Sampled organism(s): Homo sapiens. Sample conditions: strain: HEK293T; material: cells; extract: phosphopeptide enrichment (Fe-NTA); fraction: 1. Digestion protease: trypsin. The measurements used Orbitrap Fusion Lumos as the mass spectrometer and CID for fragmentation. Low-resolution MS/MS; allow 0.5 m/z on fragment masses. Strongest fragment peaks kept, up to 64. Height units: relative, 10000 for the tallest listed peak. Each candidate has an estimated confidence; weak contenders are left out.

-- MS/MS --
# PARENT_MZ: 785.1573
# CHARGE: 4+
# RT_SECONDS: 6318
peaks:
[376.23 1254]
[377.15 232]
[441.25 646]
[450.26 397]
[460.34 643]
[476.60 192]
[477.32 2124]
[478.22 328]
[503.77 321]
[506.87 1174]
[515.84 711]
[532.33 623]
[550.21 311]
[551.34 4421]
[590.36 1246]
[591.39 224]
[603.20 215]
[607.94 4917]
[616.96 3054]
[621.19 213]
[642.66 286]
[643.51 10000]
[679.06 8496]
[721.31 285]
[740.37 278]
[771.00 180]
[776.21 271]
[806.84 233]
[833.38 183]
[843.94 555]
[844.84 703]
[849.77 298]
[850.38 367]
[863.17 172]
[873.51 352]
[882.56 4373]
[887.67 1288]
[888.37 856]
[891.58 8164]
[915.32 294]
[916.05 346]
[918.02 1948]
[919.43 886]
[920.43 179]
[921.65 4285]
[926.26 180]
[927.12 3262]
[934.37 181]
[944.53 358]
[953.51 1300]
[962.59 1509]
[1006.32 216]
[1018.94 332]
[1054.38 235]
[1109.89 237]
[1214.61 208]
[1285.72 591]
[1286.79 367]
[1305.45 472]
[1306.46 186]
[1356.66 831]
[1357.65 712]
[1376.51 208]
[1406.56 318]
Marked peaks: 376.23 y1 +K[TMT6plex] | 477.32 y2 +T | 590.36 y3 +L | 721.31 y4 +M | 919.43 y6 +PT | 503.77 y7^2 +S | 616.96 y9^2 +PE | 891.58 y14^2 | 927.12 y15^2 +A | 962.59 y16^2 +A | 1018.94 y17^2 +L | 551.34 b11^2 | 607.94 b12^2 +L | 1285.72 b13 +A | 643.51 b13^2 | 1356.66 b14 +A | 679.06 b14^2 | 882.56 y14-H2O^2 | 918.02 y15-H2O^2 | 944.53 b19-H2O^2 | 377.15 y1 M+1 | 478.22 y2 M+1 | 591.39 y3 M+1 | 920.43 y6 M+1 | 1286.79 b13 M+1 | 1357.65 b14 M+1
Peptide matches:
* [TMT6plex]-AAAAAAAATMALAAPSS[Phospho]PTPESPTMLTK[TMT6plex]	70%
* [TMT6plex]-AAAAAAAATMALAAPSSPT[Phospho]PESPTMLTK[TMT6plex]	15%
Same sequence; the site is what is uncertain.
Protein match: Inner centromere protein (INCENP, Q9NQS7)
Precursor neutral mass: 3136.600 Da